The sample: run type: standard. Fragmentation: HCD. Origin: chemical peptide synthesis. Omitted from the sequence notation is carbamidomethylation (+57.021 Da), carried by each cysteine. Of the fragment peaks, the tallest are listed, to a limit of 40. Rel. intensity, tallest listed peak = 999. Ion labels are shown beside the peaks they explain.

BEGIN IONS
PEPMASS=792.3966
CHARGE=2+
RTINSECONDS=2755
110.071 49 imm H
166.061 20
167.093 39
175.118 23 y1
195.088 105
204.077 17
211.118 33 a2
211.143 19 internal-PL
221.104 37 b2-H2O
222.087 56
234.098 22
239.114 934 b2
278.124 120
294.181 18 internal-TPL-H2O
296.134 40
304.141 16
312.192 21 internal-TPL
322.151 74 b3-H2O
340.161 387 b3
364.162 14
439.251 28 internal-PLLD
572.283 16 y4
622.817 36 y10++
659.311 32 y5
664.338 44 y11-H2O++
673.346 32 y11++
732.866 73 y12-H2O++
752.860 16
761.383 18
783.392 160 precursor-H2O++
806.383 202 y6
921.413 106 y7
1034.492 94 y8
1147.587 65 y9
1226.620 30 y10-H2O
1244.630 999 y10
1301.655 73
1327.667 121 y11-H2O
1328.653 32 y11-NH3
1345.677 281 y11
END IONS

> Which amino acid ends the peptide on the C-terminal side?
The residue is arginine (R).

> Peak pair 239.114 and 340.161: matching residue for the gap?
The gap is 101.047, which matches threonine (T), residue mass 101.048.

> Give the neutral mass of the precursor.
M = (m/z − 1.00728) × 2 = 1582.779 Da.

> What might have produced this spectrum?
THTPLLDFSFYSR
How sure: 0.99
Runners-up: none close